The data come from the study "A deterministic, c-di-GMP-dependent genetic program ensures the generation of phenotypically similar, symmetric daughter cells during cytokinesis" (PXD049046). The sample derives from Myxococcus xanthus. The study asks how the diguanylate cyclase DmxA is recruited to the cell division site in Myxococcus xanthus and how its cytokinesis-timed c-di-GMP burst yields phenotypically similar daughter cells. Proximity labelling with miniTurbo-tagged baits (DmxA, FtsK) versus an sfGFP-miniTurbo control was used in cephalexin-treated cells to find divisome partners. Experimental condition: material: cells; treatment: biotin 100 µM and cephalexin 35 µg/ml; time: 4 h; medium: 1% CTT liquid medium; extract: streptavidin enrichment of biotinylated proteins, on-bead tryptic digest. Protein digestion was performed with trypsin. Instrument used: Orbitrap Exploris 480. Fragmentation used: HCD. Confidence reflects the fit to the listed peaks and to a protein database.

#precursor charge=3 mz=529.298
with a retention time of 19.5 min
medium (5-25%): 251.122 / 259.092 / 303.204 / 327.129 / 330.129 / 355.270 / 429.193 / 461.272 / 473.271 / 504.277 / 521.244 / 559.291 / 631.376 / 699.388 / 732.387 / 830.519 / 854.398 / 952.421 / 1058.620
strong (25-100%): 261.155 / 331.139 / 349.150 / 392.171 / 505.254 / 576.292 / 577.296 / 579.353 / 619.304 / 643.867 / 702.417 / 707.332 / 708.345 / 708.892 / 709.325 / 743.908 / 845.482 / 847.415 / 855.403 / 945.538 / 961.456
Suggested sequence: VAEEVLDKAGITVNK (99%)
Modifications: none | Molecular formula: C69H120N18O24 | Matched intensity: 30% | Bond coverage: 10 of 14 | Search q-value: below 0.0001 | Source protein: Serine hydroxymethyltransferase (glyA, Q1D345) | Residues the ladder does not order: A2-E3, G10-I11, T12-V13, N14-K15
Peak identities:
m/z 261.16: y2+
m/z 330.13: int. AEE
m/z 429.19: b4+
m/z 461.27: y4+
m/z 473.27: y9++
m/z 579.35: y11++
m/z 631.38: y6+
m/z 643.87: y12++
m/z 699.39: y13-H2O++
m/z 702.42: y7+
m/z 743.91: y14++
m/z 830.52: y8+
m/z 945.54: y9+
m/z 1058.62: y10+
Probable co-eluting peptide: NSFMALGC[+57.0215]R (2+, m/z 528.24): b3+ 349.15, y3+ 392.17, y4+ 505.25, y5+ 576.29, y6+ 707.33, y7+ 854.40